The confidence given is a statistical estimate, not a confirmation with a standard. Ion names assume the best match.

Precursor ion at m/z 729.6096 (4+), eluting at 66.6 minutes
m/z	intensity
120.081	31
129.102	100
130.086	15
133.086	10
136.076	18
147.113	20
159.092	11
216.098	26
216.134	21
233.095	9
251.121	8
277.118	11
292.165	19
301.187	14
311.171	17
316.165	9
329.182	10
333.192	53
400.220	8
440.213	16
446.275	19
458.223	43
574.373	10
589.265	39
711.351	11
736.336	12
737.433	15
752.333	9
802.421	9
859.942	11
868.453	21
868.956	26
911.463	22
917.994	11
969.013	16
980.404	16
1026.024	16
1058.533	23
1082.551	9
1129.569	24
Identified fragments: {"147.11": "y1", "333.19": "y2", "446.28": "y3", "574.37": "y4", "737.43": "y5", "868.45": "y13^2", "917.99": "y14^2", "1026.02": "y16^2", "329.18": "b3", "458.22": "b4", "589.27": "b5", "736.34": "b6", "980.40": "b8", "129.10": "y1-H2O", "130.09": "y1-NH3", "316.17": "y2-NH3", "859.94": "y13-NH3^2", "311.17": "b3-H2O", "440.21": "b4-H2O", "301.19": "a3", "216.13": "internal-SK", "277.12": "internal-FE", "292.17": "internal-YK", "120.08": "imm. F", "136.08": "imm. Y", "159.09": "imm. W", "868.96": "y13^2 M+1"}
Sequences that fit:
  [Acetyl]-ASKEMFEDTVEERVINEEYKIWK - 0.99
Monoisotopic mass: 2914.4059 Da | Organism: Homo sapiens | Observed mass: 2914.409 Da | Order not fixed by the main ion series: A1-K3, E11-E18

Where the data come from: Organism of origin: Homo sapiens. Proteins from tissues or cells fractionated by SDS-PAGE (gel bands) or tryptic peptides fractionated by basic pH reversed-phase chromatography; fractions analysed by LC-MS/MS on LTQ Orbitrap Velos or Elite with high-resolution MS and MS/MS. Experimental condition: clinical group: histologically normal; time: fetal; material: ovary; extract: basic reversed-phase peptide fractionation; method: basic reversed-phase fractionation, LTQ Orbitrap Elite; fraction: 08. Protein cleavage by trypsin. Ion dissociation was performed by HCD.